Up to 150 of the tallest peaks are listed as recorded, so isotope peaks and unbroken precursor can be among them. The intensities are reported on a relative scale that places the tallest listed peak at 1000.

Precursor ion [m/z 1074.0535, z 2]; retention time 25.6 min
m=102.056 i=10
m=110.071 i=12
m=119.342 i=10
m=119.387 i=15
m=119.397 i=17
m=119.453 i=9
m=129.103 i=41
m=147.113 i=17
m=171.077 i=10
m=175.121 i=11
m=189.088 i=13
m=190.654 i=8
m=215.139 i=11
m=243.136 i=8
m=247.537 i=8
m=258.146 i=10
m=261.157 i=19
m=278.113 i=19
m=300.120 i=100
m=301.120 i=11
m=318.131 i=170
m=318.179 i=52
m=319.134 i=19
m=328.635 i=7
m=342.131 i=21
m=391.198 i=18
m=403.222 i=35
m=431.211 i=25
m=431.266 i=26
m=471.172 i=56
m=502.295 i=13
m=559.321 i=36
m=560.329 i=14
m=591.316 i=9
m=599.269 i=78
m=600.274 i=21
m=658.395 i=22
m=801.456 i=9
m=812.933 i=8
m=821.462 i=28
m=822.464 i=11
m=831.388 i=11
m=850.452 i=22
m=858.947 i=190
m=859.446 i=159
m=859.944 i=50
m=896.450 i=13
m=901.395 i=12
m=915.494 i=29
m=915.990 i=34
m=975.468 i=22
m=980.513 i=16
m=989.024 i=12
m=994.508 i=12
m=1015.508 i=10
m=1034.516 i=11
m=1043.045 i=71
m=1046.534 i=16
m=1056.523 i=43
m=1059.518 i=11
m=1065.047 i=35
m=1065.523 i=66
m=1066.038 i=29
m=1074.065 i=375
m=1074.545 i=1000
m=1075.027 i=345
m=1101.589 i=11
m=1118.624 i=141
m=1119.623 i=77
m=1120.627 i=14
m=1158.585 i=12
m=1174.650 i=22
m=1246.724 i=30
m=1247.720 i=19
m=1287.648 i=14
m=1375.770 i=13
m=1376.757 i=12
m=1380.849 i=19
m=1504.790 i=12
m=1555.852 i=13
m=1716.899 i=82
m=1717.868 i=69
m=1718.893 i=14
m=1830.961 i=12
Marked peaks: 147.113 (y1), 261.157 (y2), 318.179 (y3), 431.266 (y4), 502.295 (y5), 559.321 (y6), 658.395 (y7), 821.462 (y8), 1118.624 (y11), 1246.724 (y12), 1375.770 (y13), 1504.790 (y14), 1716.899 (y16), 858.947 (y16++), 915.494 (y17++), 189.088 (b2), 318.131 (b3), 431.211 (b4), 901.395 (b8), 129.103 (y1-H2O), 1101.589 (y11-NH3), 171.077 (b2-H2O), 300.120 (b3-H2O), 403.222 (a4), 1065.047 (prec-H2O++), 1065.523 (prec-NH3++), 215.139 (int(EI-CO)), 243.136 (int(EI)), 258.146 (int(EK)), 342.131 (int(PDE)), 391.198 (int(YVGA)), 471.172 (int(PDEE)), 599.269 (int(PDEEK)), 102.056 (immonium E), 301.120 (b3-H2O 13C), 319.134 (b3 13C), 560.329 (y6 13C), 600.274 (int(PDEEK) 13C), 822.464 (y8 13C), 859.446 (y16++ 13C), 859.944 (y16++ 13C2), 915.990 (y17++ 13C), 1119.623 (y11 13C), 1120.627 (y11 13C2), 1247.720 (y12 13C)
Matches:
1. TSEIPDEEKPSIYVGAIGNK: 99%
PTMs: none
Formula: C94H151N23O34
Theoretical neutral mass: 2146.0794 Da
Explained intensity: 44%
Protein match: Iron transport Periplasmic binding protein (MMP1178, Q6LY15)
Protein's organism: Methanococcus maripaludis

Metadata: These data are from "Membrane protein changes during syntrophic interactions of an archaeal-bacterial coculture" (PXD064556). Species listed for the study: Nitratidesulfovibrio vulgaris str. Hildenborough and Methanococcus maripaludis S2. The study examines how membrane proteins change when the methanogenic archaeon Methanococcus maripaludis grows in syntrophic coculture with the bacterium Desulfovibrio vulgaris. Monocultures of each partner and cocultures were grown anaerobically in CCMA medium to stationary phase, in 5 biological replicates each, and analysed by label-free proteomics. Experimental condition: treatment: monoculture; material: whole cells; medium: CCMA medium, anaerobic, 37 °C; time: stationary phase. Cleaved with trypsin. How were the spectra acquired? On Orbitrap Exploris 480, using HCD.